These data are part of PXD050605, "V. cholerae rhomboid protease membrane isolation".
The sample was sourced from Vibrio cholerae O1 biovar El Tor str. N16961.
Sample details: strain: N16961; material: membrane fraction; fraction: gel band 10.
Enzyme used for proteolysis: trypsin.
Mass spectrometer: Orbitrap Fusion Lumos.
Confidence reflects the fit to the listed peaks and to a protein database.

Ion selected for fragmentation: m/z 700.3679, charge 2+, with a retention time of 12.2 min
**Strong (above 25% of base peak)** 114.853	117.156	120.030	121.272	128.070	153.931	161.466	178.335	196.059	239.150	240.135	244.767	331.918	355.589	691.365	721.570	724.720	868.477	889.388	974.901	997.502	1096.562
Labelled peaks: {"b7": 868.477, "b8": 997.502, "b9": 1096.562, "b2-NH3": 239.150, "p-H2O(2+)": 691.365}
Matches:
#1 VRVQQQEEVER (0.90)
PTMs: none | Calculated monoisotopic mass: 1398.7215 Da | Error: -0.2 ppm | Intensity explained: 29% | Bond coverage: 3 of 10 | Protein match: Protein translocase subunit SecA (secA, Q9KPH4) | Residues: 829-839 | Observed mass: 1398.721 Da | Residues the ladder does not order: V1-E7, E10-R11